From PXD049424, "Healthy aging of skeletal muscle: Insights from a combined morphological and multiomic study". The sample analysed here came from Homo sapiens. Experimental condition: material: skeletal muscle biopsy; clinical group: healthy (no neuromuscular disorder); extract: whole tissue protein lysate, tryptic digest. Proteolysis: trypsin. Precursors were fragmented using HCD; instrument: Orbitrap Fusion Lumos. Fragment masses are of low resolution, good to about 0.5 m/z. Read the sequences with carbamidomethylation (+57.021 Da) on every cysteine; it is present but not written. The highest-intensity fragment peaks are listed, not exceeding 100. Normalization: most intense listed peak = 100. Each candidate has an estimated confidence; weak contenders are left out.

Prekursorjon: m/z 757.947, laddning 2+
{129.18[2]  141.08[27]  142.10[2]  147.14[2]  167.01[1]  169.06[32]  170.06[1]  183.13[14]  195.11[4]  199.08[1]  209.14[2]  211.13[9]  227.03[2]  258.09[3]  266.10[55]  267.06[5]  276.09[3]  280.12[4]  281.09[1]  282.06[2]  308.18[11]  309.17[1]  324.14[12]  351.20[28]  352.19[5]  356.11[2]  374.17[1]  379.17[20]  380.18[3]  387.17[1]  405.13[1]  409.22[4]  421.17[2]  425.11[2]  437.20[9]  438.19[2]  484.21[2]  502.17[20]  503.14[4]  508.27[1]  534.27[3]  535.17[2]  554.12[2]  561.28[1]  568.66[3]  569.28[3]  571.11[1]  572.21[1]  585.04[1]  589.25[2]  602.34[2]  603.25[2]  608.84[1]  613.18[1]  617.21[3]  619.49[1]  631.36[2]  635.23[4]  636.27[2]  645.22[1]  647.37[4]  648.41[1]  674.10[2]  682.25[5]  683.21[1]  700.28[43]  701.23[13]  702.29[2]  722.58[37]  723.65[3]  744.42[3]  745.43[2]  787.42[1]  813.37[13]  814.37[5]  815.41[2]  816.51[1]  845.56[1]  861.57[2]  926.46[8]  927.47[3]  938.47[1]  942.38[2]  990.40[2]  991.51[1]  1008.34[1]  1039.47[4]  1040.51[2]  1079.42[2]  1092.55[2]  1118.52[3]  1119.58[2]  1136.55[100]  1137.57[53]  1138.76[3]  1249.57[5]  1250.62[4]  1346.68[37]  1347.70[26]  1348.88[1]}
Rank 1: APPIPLLLPTPEEK (prob. 0.99)
Calculated mass: 1513.8756 Da
Intensity explained: 75%
Protein: Titin (TTN, Q8WZ42)
Precursor neutral mass: 1513.879 Da
Peak annotations: 1136.55 y10, 266.10 b3, 1137.57 y10+i, 700.28 y6, 722.58 y13²⁺, 1346.68 y12, 169.06 b2, 351.20 a4, 141.08 a2, 1347.70 y12+i, 379.17 b4, 502.17 y4, 813.37 y7, 701.23 y6+i, 926.46 y8, 682.25 y6-H2O, 1249.57 y11, 814.37 y7+i, 1039.47 y9, 1250.62 y11+i, 503.14 y4+i, 276.09 y2, 927.47 y8+i, 380.18 b4+i, 1118.52 y10-H2O, 258.09 y2-H2O, 603.25 y5, 484.21 y4-H2O, 1040.51 y9+i